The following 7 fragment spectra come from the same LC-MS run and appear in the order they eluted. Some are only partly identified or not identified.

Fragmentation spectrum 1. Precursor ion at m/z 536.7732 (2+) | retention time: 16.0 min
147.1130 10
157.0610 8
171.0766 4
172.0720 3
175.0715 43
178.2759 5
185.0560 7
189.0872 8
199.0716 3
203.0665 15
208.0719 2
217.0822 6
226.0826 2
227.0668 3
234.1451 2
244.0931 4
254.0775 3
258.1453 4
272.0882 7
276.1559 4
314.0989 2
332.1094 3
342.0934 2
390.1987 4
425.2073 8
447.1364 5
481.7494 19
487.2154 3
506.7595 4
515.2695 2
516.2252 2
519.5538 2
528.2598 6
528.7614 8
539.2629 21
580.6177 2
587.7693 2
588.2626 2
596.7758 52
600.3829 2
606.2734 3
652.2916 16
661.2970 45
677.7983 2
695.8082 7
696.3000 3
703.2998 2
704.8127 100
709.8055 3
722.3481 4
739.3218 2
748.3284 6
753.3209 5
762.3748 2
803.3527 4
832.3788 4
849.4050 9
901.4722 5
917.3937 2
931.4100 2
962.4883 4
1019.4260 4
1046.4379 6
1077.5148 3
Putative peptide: no peptide assigned

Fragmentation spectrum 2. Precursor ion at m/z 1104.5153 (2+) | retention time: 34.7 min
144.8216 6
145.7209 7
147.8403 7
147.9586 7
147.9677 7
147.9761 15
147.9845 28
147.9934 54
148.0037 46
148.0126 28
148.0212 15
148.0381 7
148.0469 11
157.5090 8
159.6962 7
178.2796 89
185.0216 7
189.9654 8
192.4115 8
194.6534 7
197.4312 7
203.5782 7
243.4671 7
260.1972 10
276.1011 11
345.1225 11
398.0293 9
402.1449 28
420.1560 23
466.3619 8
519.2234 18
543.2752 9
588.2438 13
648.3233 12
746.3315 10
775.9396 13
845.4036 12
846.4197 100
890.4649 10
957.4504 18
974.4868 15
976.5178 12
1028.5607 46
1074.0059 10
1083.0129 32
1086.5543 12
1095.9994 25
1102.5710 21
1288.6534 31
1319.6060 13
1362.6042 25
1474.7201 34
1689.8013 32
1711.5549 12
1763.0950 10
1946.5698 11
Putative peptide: [+43.0058]-MTSGVSQGEWKQPTGSDELK
Est. probability: 0.85
Explained peaks:
  260.1972 y2
  648.3233 y6
  846.4197 y8
  974.4868 y9
  1102.5710 y10
  1288.6534 y11
  1474.7201 y13
  1689.8013 y15
  845.4036 y15++
  276.1011 b2
  420.1560 b4
  519.2234 b5
  1362.6042 b12
  957.4504 y9-NH3
  543.2752 y10-NH3++
  345.1225 b3-H2O
  402.1449 b4-H2O
  588.2438 b6-H2O
  1095.9994 precursor-NH3++

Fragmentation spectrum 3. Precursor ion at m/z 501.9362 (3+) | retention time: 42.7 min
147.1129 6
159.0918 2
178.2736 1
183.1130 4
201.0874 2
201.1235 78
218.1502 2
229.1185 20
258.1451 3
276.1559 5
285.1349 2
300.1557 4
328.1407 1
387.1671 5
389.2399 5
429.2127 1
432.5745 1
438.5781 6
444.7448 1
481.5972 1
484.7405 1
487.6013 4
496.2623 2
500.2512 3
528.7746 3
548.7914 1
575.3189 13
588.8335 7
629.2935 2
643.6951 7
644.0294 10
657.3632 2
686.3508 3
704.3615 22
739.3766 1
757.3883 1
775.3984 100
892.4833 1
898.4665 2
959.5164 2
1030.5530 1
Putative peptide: [+43.0058]-FHSQLMRLMVAK
Est. probability: 0.40
Explained peaks:
  147.1129 y1
  218.1502 y2
  588.8335 y10++
  657.3632 y11++
  438.5781 y11+++
  328.1407 b2
  528.7746 b8++
  201.1235 y2-NH3
  496.2623 precursor-NH3+++

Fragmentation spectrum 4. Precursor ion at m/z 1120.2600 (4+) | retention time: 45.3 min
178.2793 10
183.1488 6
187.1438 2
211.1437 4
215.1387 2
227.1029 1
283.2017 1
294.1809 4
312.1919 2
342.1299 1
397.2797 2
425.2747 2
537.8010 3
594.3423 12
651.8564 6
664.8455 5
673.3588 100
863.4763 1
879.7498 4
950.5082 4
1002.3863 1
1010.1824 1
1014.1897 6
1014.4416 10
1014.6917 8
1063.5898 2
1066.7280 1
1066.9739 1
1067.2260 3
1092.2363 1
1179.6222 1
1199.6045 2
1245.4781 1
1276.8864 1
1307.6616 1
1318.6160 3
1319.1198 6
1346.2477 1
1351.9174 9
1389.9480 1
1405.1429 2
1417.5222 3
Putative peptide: LTPLPEDNSMNVDQDGDPSDRMEVQEQEEDISSLIRSC[+57.0215]K selected as M+1
Est. probability: 0.60
Explained peaks:
  863.4763 y7
  950.5082 y8
  1063.5898 y9
  1307.6616 y11
  1318.6160 y22++
  215.1387 b2
  312.1919 b3
  425.2747 b4
  294.1809 b3-H2O
  187.1438 a2
  397.2797 a4
  1319.1198 y22++ iso1

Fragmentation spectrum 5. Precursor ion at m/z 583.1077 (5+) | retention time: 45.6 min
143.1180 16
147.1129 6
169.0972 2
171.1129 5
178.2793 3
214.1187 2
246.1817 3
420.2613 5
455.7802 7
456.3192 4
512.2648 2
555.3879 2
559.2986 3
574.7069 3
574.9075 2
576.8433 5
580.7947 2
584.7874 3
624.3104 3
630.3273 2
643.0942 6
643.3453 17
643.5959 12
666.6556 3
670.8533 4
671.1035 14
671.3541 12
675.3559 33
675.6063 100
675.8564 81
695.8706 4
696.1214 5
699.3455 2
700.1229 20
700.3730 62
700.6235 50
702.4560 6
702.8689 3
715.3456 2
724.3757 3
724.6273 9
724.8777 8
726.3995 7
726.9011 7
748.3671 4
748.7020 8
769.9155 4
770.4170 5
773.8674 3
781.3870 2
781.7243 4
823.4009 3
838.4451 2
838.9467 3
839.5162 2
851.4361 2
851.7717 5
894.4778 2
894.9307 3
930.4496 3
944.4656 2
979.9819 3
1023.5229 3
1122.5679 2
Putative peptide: [+43.0058]-AVESLRAISHEHSPSDLEAHFVPLVK
Est. probability: 0.30
Explained peaks:
  147.1129 y1
  246.1817 y2
  456.3192 y4
  555.3879 y5
  702.4560 y6
  839.5162 y7
  420.2613 y7++
  455.7802 y8++
  576.8433 y10++
  726.3995 y13++
  769.9155 y14++
  838.4451 y15++
  559.2986 y15+++
  214.1187 b2
  770.4170 b7
  726.9011 y13++ iso1
  838.9467 y15++ iso1

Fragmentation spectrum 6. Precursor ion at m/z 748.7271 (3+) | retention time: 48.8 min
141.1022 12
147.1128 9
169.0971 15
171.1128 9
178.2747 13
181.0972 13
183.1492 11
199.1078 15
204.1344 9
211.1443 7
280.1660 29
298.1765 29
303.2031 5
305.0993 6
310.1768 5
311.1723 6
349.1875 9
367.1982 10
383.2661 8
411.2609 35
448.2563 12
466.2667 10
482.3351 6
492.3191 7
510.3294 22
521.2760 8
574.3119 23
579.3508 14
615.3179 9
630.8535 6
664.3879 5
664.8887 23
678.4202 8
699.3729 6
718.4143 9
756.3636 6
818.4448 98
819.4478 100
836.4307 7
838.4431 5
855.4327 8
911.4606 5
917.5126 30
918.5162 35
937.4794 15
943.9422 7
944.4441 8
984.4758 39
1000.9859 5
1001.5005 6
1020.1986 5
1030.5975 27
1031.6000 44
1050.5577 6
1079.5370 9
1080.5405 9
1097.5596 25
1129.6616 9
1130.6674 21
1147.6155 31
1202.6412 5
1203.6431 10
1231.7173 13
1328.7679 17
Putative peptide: [+43.0058]-QEVREAVELPLTHFELYK
Est. probability: 0.50
Explained peaks:
  147.1128 y1
  310.1768 y2
  699.3729 y5
  836.4307 y6
  937.4794 y7
  1050.5577 y8
  1147.6155 y9
  574.3119 y9++
  630.8535 y10++
  756.3636 b6
  855.4327 b7
  984.4758 b8
  1097.5596 b9
  911.4606 b15++
  1080.5405 b9-NH3

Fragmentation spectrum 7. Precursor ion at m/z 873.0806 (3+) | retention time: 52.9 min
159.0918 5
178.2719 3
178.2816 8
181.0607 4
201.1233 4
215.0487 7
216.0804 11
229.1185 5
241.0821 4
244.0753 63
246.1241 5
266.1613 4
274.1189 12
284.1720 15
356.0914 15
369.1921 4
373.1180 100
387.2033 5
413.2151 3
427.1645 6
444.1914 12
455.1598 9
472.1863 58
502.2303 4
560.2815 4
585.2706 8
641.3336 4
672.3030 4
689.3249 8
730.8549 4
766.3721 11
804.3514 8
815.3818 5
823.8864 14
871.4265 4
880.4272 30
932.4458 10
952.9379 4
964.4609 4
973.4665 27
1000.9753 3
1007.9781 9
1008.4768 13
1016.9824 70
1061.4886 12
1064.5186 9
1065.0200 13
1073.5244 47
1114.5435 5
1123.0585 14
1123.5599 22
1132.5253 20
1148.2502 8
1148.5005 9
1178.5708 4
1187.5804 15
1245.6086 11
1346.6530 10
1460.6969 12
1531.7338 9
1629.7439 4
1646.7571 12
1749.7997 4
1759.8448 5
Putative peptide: SQSGQIKEEDFEQSKSQASFNNK selected as M+1
Est. probability: 0.40
Explained peaks:
  1629.7439 y14
  815.3818 y14++
  1008.4768 y17++
  1065.0200 y18++

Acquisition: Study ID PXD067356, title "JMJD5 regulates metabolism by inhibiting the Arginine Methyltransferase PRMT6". The study covers Homo sapiens and Mus musculus. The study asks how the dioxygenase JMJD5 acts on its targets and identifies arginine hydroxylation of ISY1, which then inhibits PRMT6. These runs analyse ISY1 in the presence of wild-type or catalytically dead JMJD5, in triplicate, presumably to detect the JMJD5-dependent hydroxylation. Recorded for this sample: genotype: JMJD5 wild type. The proteins underwent trypsin digestion. Spectra from Orbitrap Fusion Lumos, fragmentation method HCD.